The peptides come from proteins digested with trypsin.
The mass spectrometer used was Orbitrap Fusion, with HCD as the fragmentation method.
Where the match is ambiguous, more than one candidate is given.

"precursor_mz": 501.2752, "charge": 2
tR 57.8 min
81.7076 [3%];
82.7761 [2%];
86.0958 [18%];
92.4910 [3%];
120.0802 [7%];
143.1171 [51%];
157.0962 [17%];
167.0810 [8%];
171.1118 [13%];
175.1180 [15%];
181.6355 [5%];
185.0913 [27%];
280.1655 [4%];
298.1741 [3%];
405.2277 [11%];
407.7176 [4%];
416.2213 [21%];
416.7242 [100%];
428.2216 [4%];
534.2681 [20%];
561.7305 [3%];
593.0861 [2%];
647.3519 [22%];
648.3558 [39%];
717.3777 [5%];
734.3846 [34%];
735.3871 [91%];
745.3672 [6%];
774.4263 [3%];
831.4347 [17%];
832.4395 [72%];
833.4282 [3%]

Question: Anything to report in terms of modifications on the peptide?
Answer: No reportable modification.

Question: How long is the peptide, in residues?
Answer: It contains 9 residues.

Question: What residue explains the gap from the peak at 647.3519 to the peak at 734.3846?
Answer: The spacing of 87.0327 matches serine (S), whose residue mass is 87.0320.

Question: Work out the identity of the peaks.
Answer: 175.1180 [y1] | 405.2277 [y3] | 534.2681 [y4] | 647.3519 [y5] | 734.3846 [y6] | 831.4347 [y7] | 416.2213 [y7^2+] | 171.1118 [b2] | 143.1171 [a2] | 280.1655 [int. PSI-H2O] | 298.1741 [int. PSI] | 86.0958 [imm(L/I)]

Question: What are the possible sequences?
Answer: AVPSIEMVR
Reliability: firm